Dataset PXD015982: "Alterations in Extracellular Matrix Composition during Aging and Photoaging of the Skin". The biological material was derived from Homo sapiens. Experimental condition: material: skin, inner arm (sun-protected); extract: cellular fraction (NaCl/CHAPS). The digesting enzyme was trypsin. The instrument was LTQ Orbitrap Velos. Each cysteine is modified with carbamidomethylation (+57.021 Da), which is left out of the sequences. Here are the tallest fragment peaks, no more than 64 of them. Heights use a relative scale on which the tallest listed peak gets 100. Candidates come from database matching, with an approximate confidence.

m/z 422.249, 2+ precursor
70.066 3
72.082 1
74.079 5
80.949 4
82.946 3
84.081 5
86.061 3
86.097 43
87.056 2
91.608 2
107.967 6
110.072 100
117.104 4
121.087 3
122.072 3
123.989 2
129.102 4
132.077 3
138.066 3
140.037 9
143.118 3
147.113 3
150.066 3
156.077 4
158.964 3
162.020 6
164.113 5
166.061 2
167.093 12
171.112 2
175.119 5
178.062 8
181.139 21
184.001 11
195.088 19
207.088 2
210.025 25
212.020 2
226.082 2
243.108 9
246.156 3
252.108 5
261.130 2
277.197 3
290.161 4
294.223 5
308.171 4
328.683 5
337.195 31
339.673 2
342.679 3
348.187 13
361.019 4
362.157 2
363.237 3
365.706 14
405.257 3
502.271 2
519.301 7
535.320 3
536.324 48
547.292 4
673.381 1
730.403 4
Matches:
- HVANQLR(+6), probability 0.85
- something else, probability 0.15
PTMs: a heavy SILAC label on R7
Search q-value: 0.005
Order taken from the database: H1-A3, N4-Q5
Matched peaks: 72.082 Imm-V, 86.097 Imm-L/I, 87.056 Imm-N, 110.072 Imm-H, 143.118 internal VA-CO, 164.113 y1-NH3, 171.112 internal VA, 181.139 y1, 243.108 internal NQ, 277.197 y2-NH3, 290.161 b3-H2O, 294.223 y2, 308.171 b3, 405.257 y3-NH3, 519.301 y4-NH3, 536.324 y4